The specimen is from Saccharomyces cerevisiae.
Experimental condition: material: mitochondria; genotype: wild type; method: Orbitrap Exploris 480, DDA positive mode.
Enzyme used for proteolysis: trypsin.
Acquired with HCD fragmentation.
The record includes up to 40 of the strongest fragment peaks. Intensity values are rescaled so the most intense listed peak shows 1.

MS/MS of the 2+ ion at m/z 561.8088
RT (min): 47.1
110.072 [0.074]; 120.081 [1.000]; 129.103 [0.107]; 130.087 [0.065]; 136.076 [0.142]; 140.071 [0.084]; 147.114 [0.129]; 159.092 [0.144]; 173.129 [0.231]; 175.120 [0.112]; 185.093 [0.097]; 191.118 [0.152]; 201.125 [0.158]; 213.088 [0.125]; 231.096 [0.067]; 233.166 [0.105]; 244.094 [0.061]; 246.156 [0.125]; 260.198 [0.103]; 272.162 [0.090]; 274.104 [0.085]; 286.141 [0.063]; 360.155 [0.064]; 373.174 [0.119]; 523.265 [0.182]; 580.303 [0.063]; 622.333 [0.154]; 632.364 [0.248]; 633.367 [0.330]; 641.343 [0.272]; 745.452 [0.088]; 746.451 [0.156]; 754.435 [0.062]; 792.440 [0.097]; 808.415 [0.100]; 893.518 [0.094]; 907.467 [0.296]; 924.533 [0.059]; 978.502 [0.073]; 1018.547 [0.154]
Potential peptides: {"ETFISADVIK": "very strong"}
Modifications: none; Chemical formula: C51H83N11O17; Matched intensity: 40%; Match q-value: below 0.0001; Protein: Obg-like ATPase homolog (YLF2, P38746); Observed mass: 1121.603 Da; Residues whose order the peaks leave open: E1-T2, S5-V8
Matched peaks:
110.072 [0.074] (?); 120.081 [1.000] (imm(F)); 129.103 [0.107] (y1-H2O); 130.087 [0.065] (y1-NH3); 136.076 [0.142] (?); 140.071 [0.084] (?); 147.114 [0.129] (y1); 159.092 [0.144] (?); 173.129 [0.231] (?); 175.120 [0.112] (?); 185.093 [0.097] (?); 191.118 [0.152] (?); 201.125 [0.158] (?); 213.088 [0.125] (b2-H2O); 231.096 [0.067] (b2); 233.166 [0.105] (?); 244.094 [0.061] (?); 246.156 [0.125] (?); 260.198 [0.103] (y2); 272.162 [0.090] (internal-ISA); 274.104 [0.085] (internal-SAD); 286.141 [0.063] (internal-ADV); 360.155 [0.064] (b3-H2O); 373.174 [0.119] (internal-SADV); 523.265 [0.182] (?); 580.303 [0.063] (?); 622.333 [0.154] (?); 632.364 [0.248] (y6); 633.367 [0.330] (?); 641.343 [0.272] (?); 745.452 [0.088] (y7); 746.451 [0.156] (?); 754.435 [0.062] (?); 792.440 [0.097] (?); 808.415 [0.100] (?); 893.518 [0.094] (?); 907.467 [0.296] (?); 924.533 [0.059] (?); 978.502 [0.073] (?); 1018.547 [0.154] (?)